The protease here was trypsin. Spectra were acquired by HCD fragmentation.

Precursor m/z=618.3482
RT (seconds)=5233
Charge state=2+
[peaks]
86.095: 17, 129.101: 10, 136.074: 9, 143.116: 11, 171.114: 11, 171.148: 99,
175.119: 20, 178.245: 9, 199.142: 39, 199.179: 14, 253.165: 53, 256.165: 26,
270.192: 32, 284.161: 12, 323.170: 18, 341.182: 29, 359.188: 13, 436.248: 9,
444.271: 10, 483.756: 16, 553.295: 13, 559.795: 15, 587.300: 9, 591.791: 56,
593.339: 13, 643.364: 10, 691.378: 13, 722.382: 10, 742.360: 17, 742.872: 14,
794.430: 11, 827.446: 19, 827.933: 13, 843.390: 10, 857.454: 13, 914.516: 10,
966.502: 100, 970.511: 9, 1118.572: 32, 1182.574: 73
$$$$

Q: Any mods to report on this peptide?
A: No modification to report.

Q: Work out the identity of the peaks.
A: 86.095 -> Imm-L/I, 175.119 -> y1, 253.165 -> b2-NH3, 270.192 -> b2, 483.756 -> y8²⁺, 553.295 -> y9-NH3²⁺, 593.339 -> y5, 722.382 -> y6, 914.516 -> b8, 966.502 -> y8

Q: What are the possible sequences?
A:
#1 LRPFEIASFR | confident

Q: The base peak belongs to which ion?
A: The ion observed at m/z 966.502 is y8. It represents the last 8 residues (PFEIASFR), charge 1+.

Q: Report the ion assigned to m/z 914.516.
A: m/z 914.516 is identified as b8, representing the first 8 residues (LRPFEIAS), charge 1+.

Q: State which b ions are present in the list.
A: b2 and b8.